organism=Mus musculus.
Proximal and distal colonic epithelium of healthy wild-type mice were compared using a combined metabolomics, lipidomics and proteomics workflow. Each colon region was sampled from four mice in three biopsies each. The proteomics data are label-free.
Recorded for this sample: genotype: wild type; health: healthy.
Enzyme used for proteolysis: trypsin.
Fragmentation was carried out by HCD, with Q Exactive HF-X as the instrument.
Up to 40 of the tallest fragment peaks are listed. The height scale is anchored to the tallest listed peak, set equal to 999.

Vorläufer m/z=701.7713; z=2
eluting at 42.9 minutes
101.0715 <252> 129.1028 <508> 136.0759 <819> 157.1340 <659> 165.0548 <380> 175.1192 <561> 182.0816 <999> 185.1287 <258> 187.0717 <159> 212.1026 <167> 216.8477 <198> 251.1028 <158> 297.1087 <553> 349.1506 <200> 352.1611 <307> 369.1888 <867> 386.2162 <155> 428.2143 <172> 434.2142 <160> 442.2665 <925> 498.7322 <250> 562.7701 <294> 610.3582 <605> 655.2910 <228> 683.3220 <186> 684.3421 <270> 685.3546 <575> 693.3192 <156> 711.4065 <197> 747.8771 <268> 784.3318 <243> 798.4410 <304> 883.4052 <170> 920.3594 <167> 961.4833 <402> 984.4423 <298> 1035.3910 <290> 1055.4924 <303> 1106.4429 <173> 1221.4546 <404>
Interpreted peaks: 182.08 y1, 297.11 y2, 920.36 b8, 1035.39 b9, 1106.44 b10, 1221.45 b11, 136.08 imm Y
Sequence: KVMDSDEDDADY (prob. 90%)
Formula: C56H83N13O27S
Monoisotopic mass: 1401.5242 Da
Matched intensity: 24%
Bonds covered: 4 of 11
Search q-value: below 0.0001
Taxon: Mus musculus
Measured neutral mass: 1401.528 Da
Order taken from the database: K1-D8
Likely also present: ALPDKSPPSSAEQSTPAPPTK, 3+, precursor 702.70. Ions: 185.13 b2, 442.27 y4, 610.36 y6, 711.41 y7, 798.44 y8